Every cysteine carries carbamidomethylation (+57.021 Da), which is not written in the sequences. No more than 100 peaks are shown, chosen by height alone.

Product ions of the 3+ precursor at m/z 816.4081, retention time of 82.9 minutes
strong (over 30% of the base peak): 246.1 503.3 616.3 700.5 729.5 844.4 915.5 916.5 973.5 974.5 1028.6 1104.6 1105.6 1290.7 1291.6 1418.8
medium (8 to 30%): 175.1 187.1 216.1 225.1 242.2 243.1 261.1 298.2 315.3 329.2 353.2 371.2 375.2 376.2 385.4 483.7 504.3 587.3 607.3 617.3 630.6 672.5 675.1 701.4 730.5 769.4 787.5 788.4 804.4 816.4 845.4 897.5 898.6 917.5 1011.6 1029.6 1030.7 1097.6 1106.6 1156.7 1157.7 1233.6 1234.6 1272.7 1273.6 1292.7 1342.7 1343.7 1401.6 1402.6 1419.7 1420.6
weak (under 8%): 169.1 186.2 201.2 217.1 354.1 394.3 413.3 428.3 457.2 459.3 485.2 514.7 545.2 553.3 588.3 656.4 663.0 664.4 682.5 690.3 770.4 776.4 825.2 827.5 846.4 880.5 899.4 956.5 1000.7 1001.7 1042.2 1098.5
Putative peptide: KLETDISQIQGEMEDIIQEAR at M+1
ID confidence: probable
Modifications: none | Molecular formula: C102H172N28O39S | Explained intensity: 77% | Bonds covered: 18 of 20 | From protein: Myosin-1 (MYH1, P12882) | Position in protein: 1733-1753 | Taxon: Homo sapiens
Annotated peaks:
1290.7	y11
973.5	y8
915.5	b8
844.4	y7
616.3	y5
503.3	y4
1104.6	y9
1028.6	b9
1291.6	y11 iso1
700.5	b6
729.5	y6
916.5	b8 iso1
974.5	y8 iso1
1105.6	y9 iso1
246.1	y2
1418.8	y12
1029.6	b9 iso1
701.4	b6 iso1
375.2	y3
1156.7	b10
845.4	y7 iso1
242.2	b2
1419.7	y12 iso1
175.1	y1
587.3	b5
769.4	b7-H2O
1342.7	b12
1233.6	y10
504.3	y4 iso1
730.5	y6 iso1
1157.7	b10 iso1
897.5	b8-H2O
787.5	b7
1401.6	y12-NH3
1234.6	y10 iso1
1343.7	b12 iso1
607.3	b11++
1273.6	y11-NH3
1011.6	b9-NH3
1402.6	y12-NH3 iso1
353.2	b3-H2O
788.4	b7 iso1
371.2	b3
225.1	b2-NH3
956.5	y8-NH3
186.2	b3++
1000.7	a9
514.7	b9++
663.0	b12-H2O++
682.5	b6-H2O
394.3	b7++
588.3	b5 iso1
485.2	y4-H2O
827.5	y7-NH3

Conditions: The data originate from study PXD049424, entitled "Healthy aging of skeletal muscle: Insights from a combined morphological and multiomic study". Species of origin: Homo sapiens. Sample conditions: material: skeletal muscle biopsy; clinical group: healthy (no neuromuscular disorder); extract: whole tissue protein lysate, tryptic digest. Proteins were proteolysed with trypsin. MS/MS on Orbitrap Fusion Lumos, fragmentation by HCD. MS2 resolution: low (0.5 m/z tolerance).